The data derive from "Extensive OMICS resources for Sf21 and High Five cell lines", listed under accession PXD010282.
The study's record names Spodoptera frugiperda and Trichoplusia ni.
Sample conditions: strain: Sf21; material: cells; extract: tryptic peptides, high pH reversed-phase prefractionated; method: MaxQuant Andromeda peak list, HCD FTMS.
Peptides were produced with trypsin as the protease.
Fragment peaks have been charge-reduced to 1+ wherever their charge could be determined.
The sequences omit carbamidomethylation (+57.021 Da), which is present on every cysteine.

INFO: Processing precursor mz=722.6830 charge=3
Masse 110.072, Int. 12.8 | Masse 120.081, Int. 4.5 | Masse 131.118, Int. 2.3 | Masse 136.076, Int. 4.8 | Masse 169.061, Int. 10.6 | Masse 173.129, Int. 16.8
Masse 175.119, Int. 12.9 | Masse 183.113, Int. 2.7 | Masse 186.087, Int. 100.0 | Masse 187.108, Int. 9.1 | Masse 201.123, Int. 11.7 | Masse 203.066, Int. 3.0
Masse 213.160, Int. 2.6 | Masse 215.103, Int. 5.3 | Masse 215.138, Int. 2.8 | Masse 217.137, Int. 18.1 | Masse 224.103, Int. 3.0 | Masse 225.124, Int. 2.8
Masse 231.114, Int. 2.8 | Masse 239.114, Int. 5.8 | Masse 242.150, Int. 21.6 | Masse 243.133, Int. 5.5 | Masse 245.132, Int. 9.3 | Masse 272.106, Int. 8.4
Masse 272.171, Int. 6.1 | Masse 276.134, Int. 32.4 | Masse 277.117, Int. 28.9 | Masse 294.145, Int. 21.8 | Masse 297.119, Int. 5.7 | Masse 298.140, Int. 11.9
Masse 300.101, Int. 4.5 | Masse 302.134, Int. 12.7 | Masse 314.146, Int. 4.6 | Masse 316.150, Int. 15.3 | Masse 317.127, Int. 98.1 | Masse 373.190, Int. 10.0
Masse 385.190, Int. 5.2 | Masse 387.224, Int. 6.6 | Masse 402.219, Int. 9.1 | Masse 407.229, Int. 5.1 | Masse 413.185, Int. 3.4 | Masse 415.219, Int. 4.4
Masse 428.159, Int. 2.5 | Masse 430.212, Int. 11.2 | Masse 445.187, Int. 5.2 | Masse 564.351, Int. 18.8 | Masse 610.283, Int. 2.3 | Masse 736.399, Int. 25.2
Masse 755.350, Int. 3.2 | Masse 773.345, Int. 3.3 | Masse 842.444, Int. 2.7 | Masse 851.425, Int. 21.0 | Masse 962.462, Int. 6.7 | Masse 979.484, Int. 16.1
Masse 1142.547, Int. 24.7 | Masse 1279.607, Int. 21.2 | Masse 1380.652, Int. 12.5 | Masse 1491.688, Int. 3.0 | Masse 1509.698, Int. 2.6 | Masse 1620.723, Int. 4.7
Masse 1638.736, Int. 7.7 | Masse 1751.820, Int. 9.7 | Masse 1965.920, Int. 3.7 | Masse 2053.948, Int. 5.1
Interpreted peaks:
y1	175.119
y4	564.351
y6	736.399
y7	851.425
y8	979.484
y9	1142.547
y10	1279.607
y11	1380.652
y12	1509.698
y12(2+)	755.350
y13	1638.736
y14	1751.820
y16	1965.920
b2	201.123
b3	316.150
b4	415.219
y8-NH3	962.462
y12-H2O	1491.688
y13-H2O	1620.723
b2-H2O	183.113
b3-H2O	298.140
a2	173.129
a4	387.224
int SDV	302.134
imm(H)	110.072
imm(Y)	136.076
Call: ISDVLEETHYQN[+0.9840]GDYIIR
Conf.: 0.99
PTMs: deamidation on N12; Chemical formula: C95H144N24O34; Error: -0.2 ppm; Backbone bonds with an ion: 13 of 17; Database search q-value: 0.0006; Order not fixed by the main ion series: I1-S2, G13-D14, Y15-I17